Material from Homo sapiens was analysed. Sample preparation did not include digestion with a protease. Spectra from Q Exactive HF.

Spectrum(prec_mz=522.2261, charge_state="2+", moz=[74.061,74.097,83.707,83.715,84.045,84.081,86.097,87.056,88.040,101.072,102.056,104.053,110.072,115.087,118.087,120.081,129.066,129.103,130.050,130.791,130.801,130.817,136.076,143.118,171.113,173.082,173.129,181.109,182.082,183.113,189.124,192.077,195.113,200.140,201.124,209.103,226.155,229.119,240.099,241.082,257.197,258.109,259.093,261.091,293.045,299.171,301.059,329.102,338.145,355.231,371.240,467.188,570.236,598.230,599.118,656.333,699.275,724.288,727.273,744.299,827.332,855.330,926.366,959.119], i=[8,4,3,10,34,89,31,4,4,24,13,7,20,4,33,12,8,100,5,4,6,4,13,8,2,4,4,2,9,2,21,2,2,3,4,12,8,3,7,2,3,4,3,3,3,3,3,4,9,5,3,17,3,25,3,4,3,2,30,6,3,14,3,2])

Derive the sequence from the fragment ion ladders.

Precursor: m/z 522.2261; charge: 2+; neutral mass: 1042.438 Da.

For the b series, read from the N-terminus and start from a proton (1.007):
b2 209.103: +208.096 = a gap that may be A + H (this step gives no order)
b3 338.145: +129.042 = E
b4 467.188: +129.043 = E
b5 598.230: +131.042 = M
b6 727.273: +129.043 = E
b7 855.330: +128.057 = Q
b8 926.366: +71.036 = A
Beyond the last b ion, up to the whole peptide (MH+, less water): 99.07 = V

Together the steps give [gap 208.096]EEMEQAV, with each open stretch written as its mass.

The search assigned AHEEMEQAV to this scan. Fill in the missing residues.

- AH: calculated 208.096, observed 208.096
Calculated mass 1042.439 Da; observed 1042.438 Da.

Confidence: firm, 99%
Assigned peaks: 84.05: immonium E-H2O | 101.07: immonium Q | 102.06: immonium E | 104.05: immonium M | 110.07: immonium H | 118.09: y1+ | 171.11: y2-H2O+ | 181.11: a2+ | 189.12: y2+ | 209.10: b2+ | 299.17: y3-H2O+ | 338.15: b3+ | 467.19: b4+ | 570.24: a5+ | 598.23: b5+ | 699.28: a6+ | 727.27: b6+ | 827.33: a7+ | 855.33: b7+ | 926.37: b8+